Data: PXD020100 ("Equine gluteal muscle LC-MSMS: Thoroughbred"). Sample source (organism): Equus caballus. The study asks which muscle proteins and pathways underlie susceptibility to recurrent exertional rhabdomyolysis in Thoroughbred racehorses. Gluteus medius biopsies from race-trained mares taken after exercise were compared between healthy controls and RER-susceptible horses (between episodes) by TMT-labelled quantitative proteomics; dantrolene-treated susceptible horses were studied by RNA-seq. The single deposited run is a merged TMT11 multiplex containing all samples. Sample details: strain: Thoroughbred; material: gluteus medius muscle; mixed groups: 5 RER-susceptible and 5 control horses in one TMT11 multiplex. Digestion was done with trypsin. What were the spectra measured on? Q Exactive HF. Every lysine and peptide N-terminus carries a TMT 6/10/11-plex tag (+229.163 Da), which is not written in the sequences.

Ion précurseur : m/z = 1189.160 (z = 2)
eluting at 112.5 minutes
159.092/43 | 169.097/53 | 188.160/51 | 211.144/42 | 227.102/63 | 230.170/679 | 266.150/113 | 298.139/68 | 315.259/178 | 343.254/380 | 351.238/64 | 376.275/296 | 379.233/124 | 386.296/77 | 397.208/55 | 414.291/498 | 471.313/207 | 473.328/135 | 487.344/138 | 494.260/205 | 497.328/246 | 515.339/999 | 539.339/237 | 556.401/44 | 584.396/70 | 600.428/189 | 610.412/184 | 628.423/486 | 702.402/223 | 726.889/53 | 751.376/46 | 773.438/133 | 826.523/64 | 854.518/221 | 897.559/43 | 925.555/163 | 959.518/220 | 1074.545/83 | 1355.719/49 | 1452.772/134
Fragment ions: y1 +K (376.275) | y2 +Y (539.339) | y3 +Y (702.402) | y4 +A (773.438) | y5 +W (959.518) | y6 +D (1074.545) | y9 +PAI (1355.719) | y10 +P (1452.772) | y10^2 (726.889) | b1 +L (343.254) | b2 +A (414.291) | b3 +T (515.339) | b4 +L (628.423) | b6 +PE (854.518) | b7 +A (925.555) | b3-H2O (497.328) | b4-H2O (610.412) | a1 (315.259) | a2 (386.296) | a3 (487.344) | a4 (600.428) | a6 (826.523) | a7 (897.559) | int(AP) (169.097) | int(LP) (211.144) | int(PE) (227.102) | int(APP) (266.150) | int(PEA) (298.139) | int(PPAI) (379.233) | int(PAID) (397.208) | int(PPAID) (494.260) | imm. W (159.092) | whole tag (230.170)
ID: LATLPEAPPAIDWAYYK [0.99]
PTMs: only the fixed ones; Elemental formula: C109[13C]8H175N21[15N]2O29; Share of listed intensity explained: 92%; Bonds covered: 13 of 16; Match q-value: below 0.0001; Stretches of unproven order: P5-E6, P9-I11